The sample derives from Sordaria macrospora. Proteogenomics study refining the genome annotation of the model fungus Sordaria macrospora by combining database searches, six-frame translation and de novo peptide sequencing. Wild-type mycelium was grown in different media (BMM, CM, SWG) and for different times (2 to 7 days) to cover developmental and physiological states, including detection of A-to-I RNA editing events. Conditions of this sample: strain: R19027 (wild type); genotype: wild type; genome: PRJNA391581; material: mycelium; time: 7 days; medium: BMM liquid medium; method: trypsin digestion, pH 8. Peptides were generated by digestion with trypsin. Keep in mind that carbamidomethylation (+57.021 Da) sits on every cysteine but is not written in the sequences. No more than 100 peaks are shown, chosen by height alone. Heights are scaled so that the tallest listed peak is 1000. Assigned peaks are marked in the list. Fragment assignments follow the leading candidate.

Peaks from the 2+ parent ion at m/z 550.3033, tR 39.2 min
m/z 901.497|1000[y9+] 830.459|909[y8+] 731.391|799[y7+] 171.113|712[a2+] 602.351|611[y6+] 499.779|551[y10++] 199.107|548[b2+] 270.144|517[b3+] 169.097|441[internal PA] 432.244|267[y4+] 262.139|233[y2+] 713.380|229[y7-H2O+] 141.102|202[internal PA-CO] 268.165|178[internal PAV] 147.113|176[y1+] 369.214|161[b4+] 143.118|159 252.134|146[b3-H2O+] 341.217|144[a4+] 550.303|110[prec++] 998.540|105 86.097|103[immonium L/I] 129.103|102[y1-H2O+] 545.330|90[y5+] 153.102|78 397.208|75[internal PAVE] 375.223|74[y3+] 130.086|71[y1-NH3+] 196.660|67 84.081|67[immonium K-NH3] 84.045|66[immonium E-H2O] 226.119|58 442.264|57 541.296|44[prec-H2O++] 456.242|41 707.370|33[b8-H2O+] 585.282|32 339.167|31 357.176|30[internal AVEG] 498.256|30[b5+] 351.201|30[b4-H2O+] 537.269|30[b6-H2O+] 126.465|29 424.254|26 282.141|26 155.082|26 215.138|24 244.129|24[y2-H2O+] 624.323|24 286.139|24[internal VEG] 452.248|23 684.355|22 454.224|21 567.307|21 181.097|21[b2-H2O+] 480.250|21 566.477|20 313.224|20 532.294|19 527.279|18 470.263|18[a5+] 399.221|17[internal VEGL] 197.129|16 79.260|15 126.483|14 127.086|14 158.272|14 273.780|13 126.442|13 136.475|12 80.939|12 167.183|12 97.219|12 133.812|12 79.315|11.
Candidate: TPAVEGLGLDK
Posterior probability: 99%
Mods: none
Formula: C48H82N12O17
Calculated monoisotopic mass: 1098.5921 Da
Precursor error: -0.0 ppm
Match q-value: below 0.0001
Taxon: Sordaria macrospora